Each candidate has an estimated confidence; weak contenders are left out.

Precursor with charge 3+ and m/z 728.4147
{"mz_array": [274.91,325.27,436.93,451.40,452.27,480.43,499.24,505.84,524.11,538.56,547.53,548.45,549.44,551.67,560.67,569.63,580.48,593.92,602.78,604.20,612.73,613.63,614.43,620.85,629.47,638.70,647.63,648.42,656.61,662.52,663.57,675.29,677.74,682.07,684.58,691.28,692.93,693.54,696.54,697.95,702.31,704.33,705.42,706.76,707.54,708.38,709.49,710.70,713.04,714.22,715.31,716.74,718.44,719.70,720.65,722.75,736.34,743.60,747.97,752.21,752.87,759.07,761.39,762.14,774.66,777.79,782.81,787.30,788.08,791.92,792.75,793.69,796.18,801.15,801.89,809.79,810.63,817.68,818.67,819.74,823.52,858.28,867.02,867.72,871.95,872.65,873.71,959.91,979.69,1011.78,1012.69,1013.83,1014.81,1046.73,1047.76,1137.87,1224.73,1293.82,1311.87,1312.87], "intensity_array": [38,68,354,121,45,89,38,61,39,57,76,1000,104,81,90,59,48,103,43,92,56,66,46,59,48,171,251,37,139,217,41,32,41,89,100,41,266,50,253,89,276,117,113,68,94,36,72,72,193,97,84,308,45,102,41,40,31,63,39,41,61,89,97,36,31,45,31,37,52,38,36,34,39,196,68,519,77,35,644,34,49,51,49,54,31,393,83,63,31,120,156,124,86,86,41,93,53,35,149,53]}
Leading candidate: SK(+304.21)TDNSSLSSPLNPK(+304.21)
Certainty: 99%
Monoisotopic mass: 2182.2091 Da; Bonds covered: 7 of 14; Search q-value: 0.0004; Taxon: Homo sapiens; Precursor neutral mass: 2182.222 Da
Annotated peaks: y(2) (548.45); b(13)(2+) (818.67); b(13)-18(2+) (809.79); y(5) (872.65); y(5)(2+) (436.93); b(10)-18(2+) (647.63); y(3) (662.52); b(10) (1311.87); b(10)(2+) (656.61); y(1) (451.40); y(2) 13C (549.44); b(12)(2+) (761.39); y(6)(2+) (480.43); y(7) (1046.73); y(5) 13C (873.71); b(9) (1224.73); b(10) 13C (1312.87); b(14)(2+) (867.02); y(8)(2+) (580.48); y(1) 13C (452.27); y(3) 13C (663.57); y(7) 13C (1047.76)

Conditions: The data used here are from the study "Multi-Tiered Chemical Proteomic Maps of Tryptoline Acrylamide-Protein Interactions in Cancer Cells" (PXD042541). The sample derives from Homo sapiens. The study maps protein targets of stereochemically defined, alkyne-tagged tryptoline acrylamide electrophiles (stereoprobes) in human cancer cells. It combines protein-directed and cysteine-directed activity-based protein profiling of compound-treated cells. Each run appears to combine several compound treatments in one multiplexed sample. Sample details: strain: Ramos; material: cells. The sample was digested using trypsin. Dissociation method: CID. Expect fragment mass errors of up to 0.5 m/z.